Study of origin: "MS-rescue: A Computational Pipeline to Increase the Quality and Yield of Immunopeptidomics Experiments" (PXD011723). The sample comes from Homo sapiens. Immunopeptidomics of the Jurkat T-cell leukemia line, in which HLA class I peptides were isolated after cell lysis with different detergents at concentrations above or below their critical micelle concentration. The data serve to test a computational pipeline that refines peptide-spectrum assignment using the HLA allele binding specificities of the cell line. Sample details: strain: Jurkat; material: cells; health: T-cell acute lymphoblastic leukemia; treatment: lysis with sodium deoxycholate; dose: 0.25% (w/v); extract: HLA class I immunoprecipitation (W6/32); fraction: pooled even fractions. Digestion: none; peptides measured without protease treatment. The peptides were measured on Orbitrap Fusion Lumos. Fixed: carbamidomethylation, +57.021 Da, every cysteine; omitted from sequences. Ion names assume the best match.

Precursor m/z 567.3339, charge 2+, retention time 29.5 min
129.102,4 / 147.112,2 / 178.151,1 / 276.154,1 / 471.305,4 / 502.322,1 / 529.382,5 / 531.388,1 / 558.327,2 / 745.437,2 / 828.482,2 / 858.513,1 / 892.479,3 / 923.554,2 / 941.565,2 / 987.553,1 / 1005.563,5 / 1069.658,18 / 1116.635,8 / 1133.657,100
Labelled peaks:
147.112  y1+ +K
276.154  y2+ +E
502.322  y4+ +IL
892.479  y7+ +M[Oxidation]KD
1005.563  y8+ +I
858.513  b7+
987.553  b8+ +E
129.102  y1-H2O+
828.482  y7-CH4SO+
941.565  y8-CH4SO+
923.554  b8-CH4SO+
558.327  prec-H2O++
1133.657  prec+
Match: KIM[Oxidation]KDILEK (90%)
Modified residues: oxidation on M3
Molecular formula: C50H92N12O15S
Error: +0.6 ppm
Intensity explained: 76%
Species: Homo sapiens
Measured neutral mass: 1132.653 Da
Order not fixed by the main ion series: M3-D5